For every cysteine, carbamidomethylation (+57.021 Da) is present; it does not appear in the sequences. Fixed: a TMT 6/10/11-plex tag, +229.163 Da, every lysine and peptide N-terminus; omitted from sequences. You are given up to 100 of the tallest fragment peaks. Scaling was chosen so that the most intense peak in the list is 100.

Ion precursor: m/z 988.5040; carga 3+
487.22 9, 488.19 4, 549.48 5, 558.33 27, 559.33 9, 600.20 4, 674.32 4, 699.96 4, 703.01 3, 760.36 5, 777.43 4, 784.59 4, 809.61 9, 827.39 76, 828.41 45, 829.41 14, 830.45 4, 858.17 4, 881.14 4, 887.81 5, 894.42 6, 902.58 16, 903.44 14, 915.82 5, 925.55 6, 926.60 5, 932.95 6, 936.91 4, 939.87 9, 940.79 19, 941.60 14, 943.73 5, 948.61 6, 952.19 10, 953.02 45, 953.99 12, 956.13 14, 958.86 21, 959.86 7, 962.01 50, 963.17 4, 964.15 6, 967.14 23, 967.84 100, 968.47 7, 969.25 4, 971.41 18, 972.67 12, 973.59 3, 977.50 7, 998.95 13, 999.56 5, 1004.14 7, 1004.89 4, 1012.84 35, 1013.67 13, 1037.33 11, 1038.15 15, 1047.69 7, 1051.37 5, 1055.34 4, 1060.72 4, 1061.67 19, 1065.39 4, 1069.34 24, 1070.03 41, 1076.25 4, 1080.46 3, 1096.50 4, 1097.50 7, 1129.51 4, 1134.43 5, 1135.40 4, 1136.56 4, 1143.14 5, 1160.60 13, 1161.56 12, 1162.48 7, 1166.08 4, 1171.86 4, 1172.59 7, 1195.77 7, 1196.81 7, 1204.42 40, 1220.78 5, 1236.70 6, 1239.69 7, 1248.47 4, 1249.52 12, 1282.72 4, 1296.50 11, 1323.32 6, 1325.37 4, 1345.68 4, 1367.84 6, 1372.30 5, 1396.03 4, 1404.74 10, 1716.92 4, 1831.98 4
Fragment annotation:
y9	827.39
y9 M+1	828.41
b18++	1012.84
y6	558.33
b19++	1069.34
y10	940.79
y19++	902.58
y10 M+1	941.60
b9	1160.60
b9 M+1	1161.56
y15	1404.74
y5 or b3	487.22
y6 M+1	559.33
y14++	674.32
y15++	703.01
Top hit: SGLLGQM[Oxidation]NNPSTNGVNGHLPGDALAAGR (probable)
PTMs: oxidation on M7 | Molecular formula: C120[13C]4H204N39[15N]O42S | Error: +0.7 ppm | Intensity explained: 28% | Bonds covered: 6 of 27 | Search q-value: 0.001 | From protein: Mediator of RNA polymerase II transcription subunit 4 (MED4, Q9NPJ6) | Organism: Homo sapiens | Stretches of unproven order: S1-N9, P10-N13, V15-H18, P20-D22, A23-R28

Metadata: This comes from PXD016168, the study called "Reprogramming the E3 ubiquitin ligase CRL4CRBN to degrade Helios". Taxon: Homo sapiens. Conditions of this sample: run type: fraction series; strain: Jurkat; material: cells; health: T-cell acute lymphoblastic leukemia cell line; time: 4 hours; tmt channels: vehicle (DMSO) x3, ALV1 1 µM, ALV2 1 µM; fraction: 2. Proteins were cut into peptides with trypsin. The peptide ions were fragmented by CID; the mass spectrometer was Orbitrap Fusion Lumos. Expect fragment mass errors of up to 0.5 m/z.